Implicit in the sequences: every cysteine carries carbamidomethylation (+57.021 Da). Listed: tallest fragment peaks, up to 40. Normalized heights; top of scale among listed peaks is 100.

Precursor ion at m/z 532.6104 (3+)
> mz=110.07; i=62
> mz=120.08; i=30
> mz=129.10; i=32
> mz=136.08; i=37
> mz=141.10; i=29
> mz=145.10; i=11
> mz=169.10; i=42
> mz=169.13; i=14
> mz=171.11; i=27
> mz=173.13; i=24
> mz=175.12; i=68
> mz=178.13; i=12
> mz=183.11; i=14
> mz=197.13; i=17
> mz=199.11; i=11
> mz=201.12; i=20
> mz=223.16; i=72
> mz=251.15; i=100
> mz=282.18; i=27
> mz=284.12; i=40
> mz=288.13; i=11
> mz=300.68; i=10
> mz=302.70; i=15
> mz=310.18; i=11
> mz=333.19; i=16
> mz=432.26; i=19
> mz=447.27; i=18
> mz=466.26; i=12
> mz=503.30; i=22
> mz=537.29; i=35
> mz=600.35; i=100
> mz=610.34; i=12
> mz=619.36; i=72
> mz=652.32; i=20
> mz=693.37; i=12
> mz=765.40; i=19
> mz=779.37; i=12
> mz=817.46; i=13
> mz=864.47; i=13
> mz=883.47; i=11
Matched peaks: 110.07 = imm H | 136.08 = imm Y | 141.10 = internal PA-28 | 169.10 = internal PA | 171.11 = internal PT-28 | 175.12 = y1 | 199.11 = internal PT | 223.16 = a2 | 251.15 = b2 | 282.18 = internal PAL | 310.18 = y5^2 | 466.26 = y8^2 | 619.36 = y5 | 779.37 = b7 | 817.46 = y7
Peptide candidates:
1. HLPTESNPTPALYR (high, 90%)
Modified residues: none | Chemical formula: C71H110N20O22 | Precursor error: -0.6 ppm | Backbone bonds with an ion: 5 of 13 | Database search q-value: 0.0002 | Protein's organism: Neurospora crassa

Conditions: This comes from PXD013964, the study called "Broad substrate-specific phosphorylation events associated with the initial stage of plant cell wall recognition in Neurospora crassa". Species: Neurospora crassa. Sample conditions: strain: FGSC 2489; genotype: wild type; medium: Vogel's salts, pre-grown on 2% sucrose; treatment: glucomannodextrins; dose: 2 mM; time: 2 minute; extract: IMAC phosphopeptide enrichment. The digesting enzyme was trypsin. These spectra were measured on Q Exactive.